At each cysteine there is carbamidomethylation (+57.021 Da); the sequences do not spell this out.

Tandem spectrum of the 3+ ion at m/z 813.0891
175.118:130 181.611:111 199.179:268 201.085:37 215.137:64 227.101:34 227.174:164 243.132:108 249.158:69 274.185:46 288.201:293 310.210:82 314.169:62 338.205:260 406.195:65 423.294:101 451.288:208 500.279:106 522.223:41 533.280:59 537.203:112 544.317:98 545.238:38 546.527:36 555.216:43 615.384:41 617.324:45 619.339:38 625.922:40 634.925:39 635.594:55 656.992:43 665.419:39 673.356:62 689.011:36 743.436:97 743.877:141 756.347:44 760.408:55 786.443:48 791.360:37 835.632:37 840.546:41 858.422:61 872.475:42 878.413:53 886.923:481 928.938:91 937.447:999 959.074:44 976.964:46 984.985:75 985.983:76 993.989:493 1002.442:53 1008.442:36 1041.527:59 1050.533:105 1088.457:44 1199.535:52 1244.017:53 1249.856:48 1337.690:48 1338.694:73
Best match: (pyro)-QIILLTGNDSEREAQIEQQLR 0.99
Mods: cyclisation to pyroglutamate on the N-terminus
Chemical formula: C103H173N31O37
Monoisotopic mass: 2436.2609 Da
Share of listed intensity explained: 68%
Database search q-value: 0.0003
Peak annotations: 175.118 [y1]; 199.179 [int II-28]; 201.085 [int EA]; 215.137 [int LT]; 227.174 [int II]; 243.132 [int IE]; 288.201 [y2]; 310.210 [a3]; 338.205 [b3]; 423.294 [a4]; 451.288 [b4]; 544.317 [y4]; 665.419 [b6]; 673.356 [y5]; 743.877 [y12^2+]; 786.443 [y6]; 878.413 [y15-17^2+]; 886.923 [y15^2+]; 928.938 [y16-17^2+]; 937.447 [y16^2+]; 984.985 [y17-18^2+]; 993.989 [y17^2+]; 1041.527 [y18-18^2+]; 1050.533 [y18^2+]

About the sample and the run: Protease used: trypsin. The mass spectrometer used was Orbitrap Fusion Lumos, with HCD as the fragmentation method.